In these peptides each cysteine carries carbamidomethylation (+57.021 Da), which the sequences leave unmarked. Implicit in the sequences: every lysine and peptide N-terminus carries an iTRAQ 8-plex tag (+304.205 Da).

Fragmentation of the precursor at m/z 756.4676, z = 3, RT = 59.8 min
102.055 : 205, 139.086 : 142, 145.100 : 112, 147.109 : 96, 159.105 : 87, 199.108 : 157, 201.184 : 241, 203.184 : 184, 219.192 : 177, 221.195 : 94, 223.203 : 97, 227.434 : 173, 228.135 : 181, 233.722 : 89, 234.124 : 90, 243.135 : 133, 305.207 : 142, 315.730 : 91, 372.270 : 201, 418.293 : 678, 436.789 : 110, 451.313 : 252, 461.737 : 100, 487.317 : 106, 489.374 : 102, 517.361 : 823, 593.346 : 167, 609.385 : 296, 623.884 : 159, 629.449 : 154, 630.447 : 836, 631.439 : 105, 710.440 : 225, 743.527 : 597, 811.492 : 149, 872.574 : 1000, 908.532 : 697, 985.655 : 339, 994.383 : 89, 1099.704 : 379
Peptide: LVLLELNFLPTTGTK 0.99
Theoretical neutral mass: 2266.3762 Da | Error: +2.1 ppm | Matched intensity: 70% | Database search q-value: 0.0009 | Observed mass: 2266.381 Da | Order not fixed by the main ion series: F8-L9, G13-T14
Fragment ions:
ion	m/z
b5	872.574
b3	630.447
b2	517.361
y6	908.532
b1	418.293
b4	743.527
b7	1099.704
b6	985.655
y3	609.385
y1	451.313
y4	710.440
imm(E)	102.055
internal LN	228.135
internal PT	199.108
y5	811.492
internal LE	243.135
a2	489.374

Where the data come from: Source species: Capra hircus. Sample details: strain: Anhui white goat; material: ovary; itraq mix: prepubertal and pubertal ovaries. Proteolysis: trypsin. Instrument = Q Exactive HF.